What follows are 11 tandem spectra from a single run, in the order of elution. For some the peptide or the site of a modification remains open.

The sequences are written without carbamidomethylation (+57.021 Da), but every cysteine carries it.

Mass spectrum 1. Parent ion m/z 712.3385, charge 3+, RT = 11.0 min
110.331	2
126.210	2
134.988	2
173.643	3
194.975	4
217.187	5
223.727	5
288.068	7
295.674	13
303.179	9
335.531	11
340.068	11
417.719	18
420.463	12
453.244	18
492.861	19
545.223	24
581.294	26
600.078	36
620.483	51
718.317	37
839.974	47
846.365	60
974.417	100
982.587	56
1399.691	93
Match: ARAPPPPM[+15.9949]AGAGAGAGAAGGDDQR [90%]
From protein: Transmembrane protein (CHLRE_14g614000v5, A8JAP2)
Taxon: Chlamydomonas reinhardtii
Fragment annotation: y11 (974.417), b17-H2O (1399.691), y9 (846.365), y7 (718.317), b13²⁺ (581.294), b9²⁺ (453.244), b8²⁺ (417.719), b6²⁺ (295.674), y2 (303.179)

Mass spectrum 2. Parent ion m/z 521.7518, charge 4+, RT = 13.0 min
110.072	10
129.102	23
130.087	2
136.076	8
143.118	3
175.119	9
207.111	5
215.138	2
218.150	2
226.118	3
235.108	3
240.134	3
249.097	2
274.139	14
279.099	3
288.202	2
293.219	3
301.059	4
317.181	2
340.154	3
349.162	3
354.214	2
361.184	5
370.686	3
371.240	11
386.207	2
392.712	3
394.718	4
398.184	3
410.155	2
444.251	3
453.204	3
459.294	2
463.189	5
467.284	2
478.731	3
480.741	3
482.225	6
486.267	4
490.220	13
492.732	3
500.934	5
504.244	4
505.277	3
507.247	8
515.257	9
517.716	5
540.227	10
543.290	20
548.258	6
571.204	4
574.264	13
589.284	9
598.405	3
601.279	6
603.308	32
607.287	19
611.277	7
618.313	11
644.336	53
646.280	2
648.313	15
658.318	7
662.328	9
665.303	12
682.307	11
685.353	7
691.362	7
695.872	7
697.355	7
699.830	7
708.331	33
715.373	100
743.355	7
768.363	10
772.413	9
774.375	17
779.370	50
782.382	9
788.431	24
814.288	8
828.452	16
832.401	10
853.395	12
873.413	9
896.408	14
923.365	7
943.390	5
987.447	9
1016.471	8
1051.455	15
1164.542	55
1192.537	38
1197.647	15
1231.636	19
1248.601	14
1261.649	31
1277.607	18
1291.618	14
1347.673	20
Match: IKNEHCLCHLATGDM[+15.9949]LR [90%]
From protein: adenylate kinase (CHLRE_12g557600v5, A0A2K3D5Q3)
Taxon: Chlamydomonas reinhardtii
Fragment annotation: y7-CH4SO (715.373), a9 (1164.542), y6-CH4SO (644.336), y7 (779.370), b9 (1192.537), y6 (708.331), y5-CH4SO (543.290), y5 (607.287), y8-CH4SO (828.452), y3-CH4SO (371.240), H immonium (110.072), y5-H2O (589.284), y9²⁺ (515.257), y1 (175.119), y4-CH4SO (486.267), b9³⁺ (398.184), y2 (288.202)

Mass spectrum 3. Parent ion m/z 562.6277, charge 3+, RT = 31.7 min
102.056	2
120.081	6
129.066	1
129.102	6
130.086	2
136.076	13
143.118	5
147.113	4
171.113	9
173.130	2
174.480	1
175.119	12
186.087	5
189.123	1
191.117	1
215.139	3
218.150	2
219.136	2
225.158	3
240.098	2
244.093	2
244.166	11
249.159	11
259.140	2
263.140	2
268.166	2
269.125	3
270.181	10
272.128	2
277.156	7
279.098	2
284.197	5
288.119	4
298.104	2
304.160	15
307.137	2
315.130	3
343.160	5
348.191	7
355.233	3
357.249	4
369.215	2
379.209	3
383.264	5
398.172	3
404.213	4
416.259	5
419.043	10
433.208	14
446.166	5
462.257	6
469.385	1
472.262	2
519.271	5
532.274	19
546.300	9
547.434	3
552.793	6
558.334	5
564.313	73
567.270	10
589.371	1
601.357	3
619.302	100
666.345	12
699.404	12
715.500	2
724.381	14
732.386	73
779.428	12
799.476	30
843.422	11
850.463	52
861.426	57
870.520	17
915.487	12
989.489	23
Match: VAVLANEQELSVEER [99%]
From protein: 14-3-3-like protein (erb14, Q7X7A7)
Taxon: Chlamydomonas reinhardtii
Fragment annotation: y5 (619.302), y6 (732.386), y7 (861.426), y8 (989.489), y4 (532.274), y2 (304.160), y3 (433.208), y1 (175.119), y7-H2O (843.422), b3 (270.181), b2 (171.113), a2 (143.118), int. AVL (284.197), b4 (383.264), int. AN (186.087), int. AVLA (355.233), int. ANE (315.130), E immonium (102.056), int. NE (244.093)

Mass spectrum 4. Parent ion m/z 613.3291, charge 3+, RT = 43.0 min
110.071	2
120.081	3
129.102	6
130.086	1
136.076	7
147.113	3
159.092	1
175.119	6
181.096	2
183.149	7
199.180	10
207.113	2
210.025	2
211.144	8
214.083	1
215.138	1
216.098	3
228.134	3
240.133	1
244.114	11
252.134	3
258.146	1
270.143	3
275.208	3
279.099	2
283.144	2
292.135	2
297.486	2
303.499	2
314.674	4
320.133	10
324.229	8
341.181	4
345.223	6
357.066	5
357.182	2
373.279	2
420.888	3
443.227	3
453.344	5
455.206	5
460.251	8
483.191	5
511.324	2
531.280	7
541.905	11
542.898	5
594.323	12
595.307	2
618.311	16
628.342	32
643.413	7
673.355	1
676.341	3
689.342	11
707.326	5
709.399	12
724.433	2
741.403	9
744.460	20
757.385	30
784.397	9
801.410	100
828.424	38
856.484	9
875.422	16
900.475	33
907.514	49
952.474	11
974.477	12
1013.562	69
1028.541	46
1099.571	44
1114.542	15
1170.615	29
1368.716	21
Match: IINEPTAASLAYGFDKK [99%]
Fragment annotation: y9 (1028.541), y10 (1099.571), y7 (828.424), y6 (757.385), y11 (1170.615), y13 (1368.716), y5 (594.323), a2 (199.180), Y immonium (136.076), y1-H2O (129.102), int. YGFD (483.191), int. PTAA (341.181), int. PTA (270.143), y1 (147.113), F immonium (120.081), y2 (275.208), y13-NH3²⁺ (676.341), int. PTA-H2O (252.134), y1-NH3 (130.086)

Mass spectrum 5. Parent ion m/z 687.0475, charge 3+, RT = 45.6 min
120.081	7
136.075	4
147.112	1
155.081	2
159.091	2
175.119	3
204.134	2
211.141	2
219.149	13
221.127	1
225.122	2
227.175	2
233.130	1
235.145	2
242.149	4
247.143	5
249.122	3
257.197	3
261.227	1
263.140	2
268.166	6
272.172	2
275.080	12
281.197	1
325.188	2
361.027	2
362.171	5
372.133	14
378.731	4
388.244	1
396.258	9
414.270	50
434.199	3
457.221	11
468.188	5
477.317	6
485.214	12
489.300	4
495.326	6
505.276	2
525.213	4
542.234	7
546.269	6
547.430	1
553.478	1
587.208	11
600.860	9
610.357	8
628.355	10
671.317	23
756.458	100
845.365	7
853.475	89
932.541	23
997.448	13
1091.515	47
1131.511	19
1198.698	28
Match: FVDVMKEQNIVPGIKVDK [90%]
From protein: Fructose-bisphosphate aldolase 1, chloroplastic (ALDCHL, Q42690)
Taxon: Chlamydomonas reinhardtii
Fragment annotation: y7 (756.458), b9 (1091.515), a2 (219.149), int. PGIK (396.258), int. PGIKVD (610.357), F immonium (120.081), int. PGI (268.166), int. PGIKV (495.326), b2 (247.143), b3 (362.171), y4 (489.300), y7²⁺ (378.731), y1 (147.112)

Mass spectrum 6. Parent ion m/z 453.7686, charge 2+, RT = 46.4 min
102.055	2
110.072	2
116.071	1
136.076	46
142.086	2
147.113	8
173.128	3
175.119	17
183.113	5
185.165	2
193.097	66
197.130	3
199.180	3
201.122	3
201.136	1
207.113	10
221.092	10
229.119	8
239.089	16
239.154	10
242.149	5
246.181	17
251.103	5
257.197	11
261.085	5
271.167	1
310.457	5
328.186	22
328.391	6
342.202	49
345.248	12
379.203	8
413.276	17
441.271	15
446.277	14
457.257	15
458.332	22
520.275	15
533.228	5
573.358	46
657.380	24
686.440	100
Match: GYLDLVVK [99%]
From protein: FAD-binding FR-type domain-containing protein (CHLRE_11g481126v5, A0A2K3D8R9)
Taxon: Chlamydomonas reinhardtii
Fragment annotation: y6 (686.440), a2 (193.097), int. LDL (342.202), Y immonium (136.076), y5 (573.358), int. DLV (328.186), y4 (458.332), y2 (246.181), int. LDLV (441.271), y3 (345.248), b2 (221.092), y1 (147.113), int. LD (229.119), int. LD-CO (201.122)

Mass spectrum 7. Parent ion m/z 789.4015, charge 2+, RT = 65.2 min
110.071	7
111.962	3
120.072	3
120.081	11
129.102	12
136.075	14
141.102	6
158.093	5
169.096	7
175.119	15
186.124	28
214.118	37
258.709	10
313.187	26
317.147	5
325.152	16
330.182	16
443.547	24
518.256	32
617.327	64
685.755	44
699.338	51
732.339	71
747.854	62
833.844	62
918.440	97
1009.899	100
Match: NVVFTVWDVGGQEK [90%]
From protein: Arf (CHLRE_12g487850v5, A8ILA3)
Taxon: Chlamydomonas reinhardtii
Fragment annotation: y8 (918.440), y7 (732.339), y6 (617.327), b2 (214.118), y5 (518.256), a2 (186.124), b3 (313.187), y1-H2O (129.102), F immonium (120.081)

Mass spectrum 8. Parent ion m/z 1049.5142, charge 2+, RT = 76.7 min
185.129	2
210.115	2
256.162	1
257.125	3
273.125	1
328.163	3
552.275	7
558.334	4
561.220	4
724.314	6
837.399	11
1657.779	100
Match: IAGQAPDANYLFLGDYVDR [90%]
From protein: Serine/threonine-protein phosphatase (CHLRE_09g391023v5, A0A2K3DE67)
Taxon: Chlamydomonas reinhardtii
Fragment annotation: y14 (1657.779), y7 (837.399), y4 (552.275), y6 (724.314), int. AGQA (328.163), int. AGQ (257.125), b2 (185.129), y2-NH3 (273.125)

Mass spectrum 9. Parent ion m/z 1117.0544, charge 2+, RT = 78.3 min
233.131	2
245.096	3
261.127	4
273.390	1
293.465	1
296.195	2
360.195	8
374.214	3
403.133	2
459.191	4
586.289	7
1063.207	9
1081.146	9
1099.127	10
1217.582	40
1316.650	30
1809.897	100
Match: M[+15.9949]LVPM[+15.9949]VDVVFADVAQPDQAR [90%]
From protein: rRNA 2'-O-methyltransferase fibrillarin (CHLRE_02g077300v5, A8IA86)
Taxon: Chlamydomonas reinhardtii
Fragment annotation: y17-CH4SO (1809.897), y11 (1217.582), y12 (1316.650), b3 (360.195), y5 (586.289), int. PM[+15.9949]VD (459.191), b2 (261.127), y3 (374.214), int. PM[+15.9949] (245.096), b3-CH4SO (296.195), a2 (233.131)

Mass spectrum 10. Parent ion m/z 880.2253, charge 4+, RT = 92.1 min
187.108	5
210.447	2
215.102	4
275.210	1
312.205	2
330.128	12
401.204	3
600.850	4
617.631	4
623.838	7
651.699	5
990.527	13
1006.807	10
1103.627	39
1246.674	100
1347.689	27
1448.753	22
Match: DVDVPVIGGHAGSTILPLLSQTTPPVTFTEAEKK [60%]
Fragment annotation: y11 (1246.674), y12 (1347.689), y13 (1448.753), b3 (330.128), y11²⁺ (623.838), a2 (187.108), b2 (215.102), y2 (275.210)

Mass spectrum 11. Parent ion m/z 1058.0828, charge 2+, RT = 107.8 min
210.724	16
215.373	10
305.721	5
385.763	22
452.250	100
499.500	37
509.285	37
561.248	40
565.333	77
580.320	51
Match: [-17.0265]-QGLIGIVLAQSPEFVAPHGAK [60%]
Fragment annotation: b5 (452.250), b6 (565.333), y6 (580.320), y5 (509.285)

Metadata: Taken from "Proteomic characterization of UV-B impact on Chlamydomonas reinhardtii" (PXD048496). The biological material was derived from Chlamydomonas reinhardtii. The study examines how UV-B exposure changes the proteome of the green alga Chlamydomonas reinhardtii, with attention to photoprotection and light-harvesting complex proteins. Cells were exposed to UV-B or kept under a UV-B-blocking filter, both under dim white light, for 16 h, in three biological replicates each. Protein cleavage by trypsin. Acquisition was done on Q Exactive HF.